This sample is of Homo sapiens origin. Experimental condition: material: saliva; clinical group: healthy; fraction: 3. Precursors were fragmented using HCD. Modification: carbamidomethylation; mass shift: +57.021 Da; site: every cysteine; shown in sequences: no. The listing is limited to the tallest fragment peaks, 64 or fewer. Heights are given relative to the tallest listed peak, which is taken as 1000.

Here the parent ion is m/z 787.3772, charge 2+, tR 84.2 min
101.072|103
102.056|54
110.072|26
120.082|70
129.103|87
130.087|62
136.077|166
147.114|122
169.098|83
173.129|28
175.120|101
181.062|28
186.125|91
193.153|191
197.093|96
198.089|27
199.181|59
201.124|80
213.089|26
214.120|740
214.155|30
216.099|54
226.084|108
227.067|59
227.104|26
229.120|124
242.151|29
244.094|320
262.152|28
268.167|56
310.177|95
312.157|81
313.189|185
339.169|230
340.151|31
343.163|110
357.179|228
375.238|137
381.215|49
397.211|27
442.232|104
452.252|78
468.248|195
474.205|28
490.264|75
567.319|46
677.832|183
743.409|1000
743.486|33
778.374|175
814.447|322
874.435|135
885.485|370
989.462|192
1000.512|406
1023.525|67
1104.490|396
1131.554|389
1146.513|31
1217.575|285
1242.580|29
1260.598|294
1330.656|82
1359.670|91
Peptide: VNVEMDAAPGVDLSR picked at isotope +1
Probability: 90%
Mods: none | Chemical formula: C65H109N19O24S | Matched intensity: 56% | Backbone bonds with an ion: 11 of 14 | Measured neutral mass: 1572.740 Da (M+1 peak) | Residues the ladder does not order: V1-N2, P9-V11
Explained peaks: 102.056: E immonium, 169.098: int(AP), 173.129: int(LS-CO), 175.120: y1+, 186.125: a2+, 197.093: b2-NH3+, 201.124: int(LS), 214.120: b2+, 229.120: int(VE), 262.152: y2+, 313.189: b3+, 343.163: int(NVE), 375.238: y3+, 442.232: b4+, 474.205: int(NVEM), 490.264: y4+, 743.409: y7+, 778.374: p-NH3++, 814.447: y8+, 885.485: y9+, 1000.512: y10+, 1131.554: y11+, 1242.580: y12-H2O+, 1260.598: y12+, 1359.670: y13+
Probable co-eluting peptide: QDILDDSGYVSAYK, 2+, precursor 787.37. Ions: 147.114: y1+, 244.094: b2+, 310.177: y2+, 357.179: b3+, 381.215: y3+, 468.248: y4+, 567.319: y5+, 874.435: y8+, 989.462: y9+, 1104.490: y10+, 1217.575: y11+, 1330.656: y12+